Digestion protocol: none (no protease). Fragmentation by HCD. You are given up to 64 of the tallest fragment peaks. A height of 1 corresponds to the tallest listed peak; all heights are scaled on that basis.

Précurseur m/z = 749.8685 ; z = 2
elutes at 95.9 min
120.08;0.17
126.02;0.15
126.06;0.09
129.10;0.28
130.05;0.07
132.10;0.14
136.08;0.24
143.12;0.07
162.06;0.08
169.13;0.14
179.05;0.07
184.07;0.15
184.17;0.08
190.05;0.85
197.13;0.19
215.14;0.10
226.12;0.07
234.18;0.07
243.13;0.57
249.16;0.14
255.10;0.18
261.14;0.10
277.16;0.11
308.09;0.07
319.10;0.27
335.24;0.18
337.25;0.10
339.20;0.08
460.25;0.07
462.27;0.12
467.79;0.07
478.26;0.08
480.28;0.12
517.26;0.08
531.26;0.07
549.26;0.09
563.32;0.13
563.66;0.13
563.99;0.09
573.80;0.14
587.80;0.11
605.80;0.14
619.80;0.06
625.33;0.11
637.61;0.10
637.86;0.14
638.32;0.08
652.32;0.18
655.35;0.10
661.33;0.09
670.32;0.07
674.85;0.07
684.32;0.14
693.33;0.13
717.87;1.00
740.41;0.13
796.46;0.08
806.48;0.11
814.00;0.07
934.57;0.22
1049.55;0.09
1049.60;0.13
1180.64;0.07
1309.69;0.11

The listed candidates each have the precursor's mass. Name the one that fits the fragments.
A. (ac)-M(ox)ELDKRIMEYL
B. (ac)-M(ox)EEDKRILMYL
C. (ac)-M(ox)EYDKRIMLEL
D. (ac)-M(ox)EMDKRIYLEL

Answer: D

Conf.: very strong, 99%
Fragment matches: 132.10 = y1, 136.08 = imm. Y, 162.06 = a1, 190.05 = b1, 243.13 = y2-H2O, 255.10 = b2-CH4SO, 261.14 = y2, 319.10 = b2, 467.79 = y7²⁺, 619.80 = b9²⁺, 655.35 = y10²⁺, 684.32 = b10²⁺, 717.87 = p-CH4SO²⁺, 806.48 = y6, 934.57 = y7, 1049.60 = y8, 1180.64 = y9, 1309.69 = y10